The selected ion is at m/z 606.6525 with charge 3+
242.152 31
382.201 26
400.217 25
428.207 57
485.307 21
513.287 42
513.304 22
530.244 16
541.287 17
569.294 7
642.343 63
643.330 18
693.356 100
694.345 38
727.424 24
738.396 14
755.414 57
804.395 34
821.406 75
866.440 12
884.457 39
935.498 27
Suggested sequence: TLQGLEIELQSQLSMK (prob. 70%) / TIQGLEIELQSQLSMK (prob. 20%)
The I/L forms fit the peaks equally well.
Neutral mass: 1816.936 Da
Explained peaks (best match):
693.356,y6+
821.406,y7+
738.396,y13++
400.217,b4+
513.304,b5+
642.343,b6+
755.414,b7+
884.457,b8+
804.395,y7-NH3+
382.201,b4-H2O+
485.307,a5+

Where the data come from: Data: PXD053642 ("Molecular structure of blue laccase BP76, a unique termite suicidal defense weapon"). The material is from Neocapritermes taracua. Sample details: material: purified blue laccase BP76 protein; extract: LysC and trypsin digest. The protein sample was treated with trypsin for digestion. Recorded on timsTOF SCP.